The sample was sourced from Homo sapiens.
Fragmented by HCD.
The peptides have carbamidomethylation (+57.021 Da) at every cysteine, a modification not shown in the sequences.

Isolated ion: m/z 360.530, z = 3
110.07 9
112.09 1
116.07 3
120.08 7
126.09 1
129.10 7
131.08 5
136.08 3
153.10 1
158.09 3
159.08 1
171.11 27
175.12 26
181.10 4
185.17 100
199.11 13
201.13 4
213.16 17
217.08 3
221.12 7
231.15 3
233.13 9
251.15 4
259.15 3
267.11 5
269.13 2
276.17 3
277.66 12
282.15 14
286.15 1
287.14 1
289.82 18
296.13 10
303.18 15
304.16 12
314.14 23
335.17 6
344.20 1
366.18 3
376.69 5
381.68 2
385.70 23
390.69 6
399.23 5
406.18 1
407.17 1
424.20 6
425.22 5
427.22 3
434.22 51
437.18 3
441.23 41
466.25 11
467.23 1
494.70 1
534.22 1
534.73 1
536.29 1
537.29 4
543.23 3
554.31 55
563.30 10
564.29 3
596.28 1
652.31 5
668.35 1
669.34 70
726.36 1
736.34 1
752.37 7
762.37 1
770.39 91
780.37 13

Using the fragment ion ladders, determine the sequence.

Precursor neutral mass is 1078.568 Da (m/z 360.530, charge state 3+).

y ladder, starting at 19.018 for water plus a proton, read from the C-terminus:
y1 175.12: +156.10 = R
y2 304.16: +129.04 = tentatively E
y3 441.23: +137.07 = H
y4 554.31: +113.08 = L/I
y5 669.34: +115.03 = D
y6 770.39: +101.05 = T
Taking the last y ion from MH+ leaves 309.19 = residues left unassigned

So far the sequence reads [gap 309.19]TDLH[gap 129.04]R, with masses in place of the unread parts. L is written for L/I.

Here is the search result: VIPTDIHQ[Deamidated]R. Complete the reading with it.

Gap 309.19 -> VIP (309.205)
Gap 129.04 -> Q[Deamidated] (129.043)
Peptide mass: 1078.577 Da (calculated).

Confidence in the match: probable
Annotation: [(110.07, "imm(H)"), (112.09, "imm(R-NH3)"), (158.09, "y1-NH3"), (171.11, "int. PT-CO"), (175.12, "y1"), (181.10, "int. PT-H2O"), (185.17, "a2"), (199.11, "int. PT"), (213.16, "b2"), (217.08, "int. TD"), (221.12, "y3 2+"), (251.15, "int. IH"), (267.11, "int. HQ[Deamidated]"), (277.66, "y4 2+"), (286.15, "y2-H2O"), (287.14, "y2-NH3"), (289.82, "y7 3+"), (296.13, "int. PTD-H2O"), (304.16, "y2"), (314.14, "int. PTD"), (335.17, "y5 2+"), (366.18, "int. DIH"), (376.69, "y6-H2O 2+"), (385.70, "y6 2+"), (424.20, "y3-NH3"), (425.22, "y7-H2O 2+"), (427.22, "int. IPTD"), (434.22, "y7 2+"), (441.23, "y3"), (467.23, "int. TDIH"), (537.29, "y4-NH3"), (554.31, "y4"), (652.31, "y5-NH3"), (669.34, "y5"), (752.37, "y6-H2O"), (770.39, "y6")]